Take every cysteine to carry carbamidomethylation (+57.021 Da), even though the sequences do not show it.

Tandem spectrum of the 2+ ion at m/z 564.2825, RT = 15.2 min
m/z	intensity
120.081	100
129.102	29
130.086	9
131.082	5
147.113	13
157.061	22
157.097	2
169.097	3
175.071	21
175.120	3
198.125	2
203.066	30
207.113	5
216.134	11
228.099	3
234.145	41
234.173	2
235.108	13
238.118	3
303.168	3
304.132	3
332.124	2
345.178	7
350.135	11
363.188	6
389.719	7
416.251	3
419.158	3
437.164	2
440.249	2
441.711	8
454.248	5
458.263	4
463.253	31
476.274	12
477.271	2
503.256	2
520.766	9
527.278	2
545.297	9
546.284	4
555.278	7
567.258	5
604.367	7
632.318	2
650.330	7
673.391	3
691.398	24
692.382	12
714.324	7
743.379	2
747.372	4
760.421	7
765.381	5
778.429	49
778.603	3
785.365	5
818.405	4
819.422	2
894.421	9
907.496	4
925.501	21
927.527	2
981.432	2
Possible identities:
1) SDFSSKLESK (confident, 99%)
Modified residues: none | Theoretical neutral mass: 1126.5506 Da | Precursor error: -0.2 ppm | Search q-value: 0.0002 | Neutral mass: 1126.550 Da
Assignments: y1 at 147.113, y2 at 234.145, y3 at 363.188, y4 at 476.274, y5 at 604.367, y6 at 691.398, y7 at 778.429, y7(2+) at 389.719, y8 at 925.501, y8(2+) at 463.253, y9(2+) at 520.766, b2 at 203.066, b3 at 350.135, b4 at 437.164, b7 at 765.381, b8 at 894.421, y1-18 at 129.102, y1-17 at 130.086, y2-18 at 216.134, y3-18 at 345.178, y4-18 at 458.263, y6-18 at 673.391, y7-18 at 760.421, y8-18 at 907.496, y8-18(2+) at 454.248, b3-18 at 332.124, b4-18 at 419.158, b7-18 at 747.372, a2 at 175.071, parent-18(2+) at 555.278, FS-28 internal at 207.113, FS internal at 235.108, SSK internal at 303.168, SSKL internal at 416.251, Imm-F at 120.081

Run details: The proteins underwent trypsin digestion. Measured on Q Exactive HF.